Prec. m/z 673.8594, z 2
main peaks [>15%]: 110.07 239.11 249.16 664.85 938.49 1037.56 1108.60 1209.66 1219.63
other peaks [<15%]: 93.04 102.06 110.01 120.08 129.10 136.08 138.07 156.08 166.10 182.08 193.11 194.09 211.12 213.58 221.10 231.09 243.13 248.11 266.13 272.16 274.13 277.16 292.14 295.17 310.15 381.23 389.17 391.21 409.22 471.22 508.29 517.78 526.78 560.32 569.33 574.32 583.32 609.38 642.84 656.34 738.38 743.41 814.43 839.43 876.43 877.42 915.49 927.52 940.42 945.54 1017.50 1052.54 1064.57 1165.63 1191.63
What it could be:
#1 HTAVVTRTGELY (prob. 99%)
Mods: none
Formula: C59H95N17O19
Theoretical neutral mass: 1345.6990 Da
Bond coverage: 8 of 11
Taxon: Homo sapiens
Observed mass: 1345.704 Da
Stretches of unproven order: R7-E10
Ions assigned: 182.08: y1; 295.17: y2; 738.38: y6; 839.43: y7; 938.49: y8; 1037.56: y9; 1108.60: y10; 1209.66: y11; 239.11: b2; 310.15: b3; 409.22: b4; 508.29: b5; 1052.54: b10; 526.78: b10(2+); 1165.63: b11; 583.32: b11(2+); 277.16: y2-H2O; 1191.63: y11-H2O; 221.10: b2-H2O; 292.14: b3-H2O; 391.21: b4-H2O; 517.78: b10-H2O(2+); 574.32: b11-H2O(2+); 211.12: a2; 381.23: a4; 664.85: parent-H2O(2+); 243.13: int EL; 272.16: int TAV; 102.06: imm E; 110.07: imm H; 136.08: imm Y

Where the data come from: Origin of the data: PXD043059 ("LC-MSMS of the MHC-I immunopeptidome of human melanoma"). The sample is from Homo sapiens. No digest: the peptides were measured without adding a protease. These spectra were measured on orbitrap.